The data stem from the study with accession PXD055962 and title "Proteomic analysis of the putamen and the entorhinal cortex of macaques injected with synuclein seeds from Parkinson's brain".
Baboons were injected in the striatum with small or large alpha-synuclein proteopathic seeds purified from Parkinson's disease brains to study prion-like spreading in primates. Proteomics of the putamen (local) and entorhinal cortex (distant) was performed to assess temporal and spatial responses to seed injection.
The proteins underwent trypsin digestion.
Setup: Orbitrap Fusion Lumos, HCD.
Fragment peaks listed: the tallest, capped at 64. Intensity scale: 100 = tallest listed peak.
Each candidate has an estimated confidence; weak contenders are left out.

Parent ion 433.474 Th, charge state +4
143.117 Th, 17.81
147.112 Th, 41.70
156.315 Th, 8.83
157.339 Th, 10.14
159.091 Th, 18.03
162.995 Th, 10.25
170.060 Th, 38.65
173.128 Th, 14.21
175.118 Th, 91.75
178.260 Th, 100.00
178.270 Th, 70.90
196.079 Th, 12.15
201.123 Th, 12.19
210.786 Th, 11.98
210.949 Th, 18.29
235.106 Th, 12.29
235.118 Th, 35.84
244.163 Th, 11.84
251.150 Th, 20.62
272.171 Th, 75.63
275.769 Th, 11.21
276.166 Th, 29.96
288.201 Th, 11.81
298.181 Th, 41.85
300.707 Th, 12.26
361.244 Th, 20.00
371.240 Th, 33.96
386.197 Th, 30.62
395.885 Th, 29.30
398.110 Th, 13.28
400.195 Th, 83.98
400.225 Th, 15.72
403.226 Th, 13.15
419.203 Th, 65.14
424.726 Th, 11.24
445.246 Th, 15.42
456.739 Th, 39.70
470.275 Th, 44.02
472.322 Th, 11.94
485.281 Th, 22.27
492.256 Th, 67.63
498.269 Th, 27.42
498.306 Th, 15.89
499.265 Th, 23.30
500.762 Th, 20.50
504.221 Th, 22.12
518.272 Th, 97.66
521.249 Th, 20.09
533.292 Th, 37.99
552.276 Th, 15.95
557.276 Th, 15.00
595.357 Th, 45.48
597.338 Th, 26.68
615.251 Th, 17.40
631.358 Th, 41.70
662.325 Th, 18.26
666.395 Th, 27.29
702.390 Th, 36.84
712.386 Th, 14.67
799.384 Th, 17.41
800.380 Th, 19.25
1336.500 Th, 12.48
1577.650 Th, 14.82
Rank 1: NRLDYHIAVQNMTR [99%]
Mods: none; Theoretical neutral mass: 1729.8682 Da; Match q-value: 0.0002; From protein: ATP synthase subunit b (ATP5PB, A0A096N2L0); Protein positions: 195-208
Explained peaks: y1 (175.118), y2 (276.166), b6 2+ (400.195), b7 2+ (456.739), b8 2+ (492.256), b4 (499.265), y4-NH3 (504.221), y4 (521.249), b5 (662.325), b6 (799.384)